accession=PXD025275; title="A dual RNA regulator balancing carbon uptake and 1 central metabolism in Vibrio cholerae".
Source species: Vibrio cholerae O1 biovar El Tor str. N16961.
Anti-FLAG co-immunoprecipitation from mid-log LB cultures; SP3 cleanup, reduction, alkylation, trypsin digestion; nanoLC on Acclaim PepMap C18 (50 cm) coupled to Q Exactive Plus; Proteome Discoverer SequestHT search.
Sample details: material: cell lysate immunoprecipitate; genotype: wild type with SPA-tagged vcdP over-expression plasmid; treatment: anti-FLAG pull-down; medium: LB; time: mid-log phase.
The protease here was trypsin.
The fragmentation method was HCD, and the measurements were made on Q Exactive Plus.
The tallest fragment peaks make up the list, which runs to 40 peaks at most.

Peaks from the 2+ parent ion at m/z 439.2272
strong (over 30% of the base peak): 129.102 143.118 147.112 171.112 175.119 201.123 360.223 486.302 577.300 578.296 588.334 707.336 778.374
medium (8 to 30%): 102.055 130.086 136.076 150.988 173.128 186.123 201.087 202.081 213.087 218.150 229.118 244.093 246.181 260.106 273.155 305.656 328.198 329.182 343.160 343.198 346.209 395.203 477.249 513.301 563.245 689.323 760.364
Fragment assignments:
- 147.112: y_1
- 218.150: y_2
- 346.209: y_3
- 477.249: y_4
- 578.296: y_5
- 707.336: y_6
- 778.374: y_7
- 171.112: b_2
- 129.102: y_1-H2O
- 130.086: y_1-NH3
- 201.123: y_2-NH3
- 328.198: y_3-H2O
- 329.182: y_3-NH3
- 689.323: y_6-H2O
- 760.364: y_7-H2O
- 143.118: a_2
- 201.087: int AE
- 260.106: int MQ
- 102.055: immonium E
Matches:
1. VAETMQAK 0.99
Monoisotopic mass: 876.4375 Da; Precursor error: +2.7 ppm; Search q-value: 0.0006; Protein's organism: Vibrio cholerae